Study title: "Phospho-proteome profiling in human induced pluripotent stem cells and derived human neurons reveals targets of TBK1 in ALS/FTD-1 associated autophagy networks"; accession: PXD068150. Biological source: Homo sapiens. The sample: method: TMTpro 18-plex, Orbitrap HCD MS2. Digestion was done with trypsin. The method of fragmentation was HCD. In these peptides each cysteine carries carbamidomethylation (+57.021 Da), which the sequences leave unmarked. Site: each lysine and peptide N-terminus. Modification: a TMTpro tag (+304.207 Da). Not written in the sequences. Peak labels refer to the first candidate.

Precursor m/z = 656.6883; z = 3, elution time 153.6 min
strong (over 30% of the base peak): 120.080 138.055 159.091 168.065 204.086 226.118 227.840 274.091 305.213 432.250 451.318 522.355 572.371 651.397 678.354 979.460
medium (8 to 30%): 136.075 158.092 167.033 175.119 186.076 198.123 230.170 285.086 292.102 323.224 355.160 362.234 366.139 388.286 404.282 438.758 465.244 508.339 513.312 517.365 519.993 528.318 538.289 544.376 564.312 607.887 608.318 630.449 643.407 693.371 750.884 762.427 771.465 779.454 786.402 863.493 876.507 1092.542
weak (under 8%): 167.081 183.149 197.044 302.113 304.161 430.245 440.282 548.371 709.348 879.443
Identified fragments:
y1 451.318
y2 522.355
y3 651.397
y4 779.454
y5 876.507
y5^2+ 438.758
b1 465.244
b2 564.312
b3 678.354
b5 979.460
b6 1092.542
y4-NH3 762.427
y5-NH3^2+ 430.245
int. PQE 355.160
Imm-W 159.091
whole tag 305.213
Assignment: CVNWDLPQEAK [99%]
PTMs: only the fixed ones; Molecular formula: C75[13C]14H140N18[15N]4O25S; Theoretical neutral mass: 1967.0432 Da; Bond coverage: 9 of 10; Stretches of unproven order: W4-D5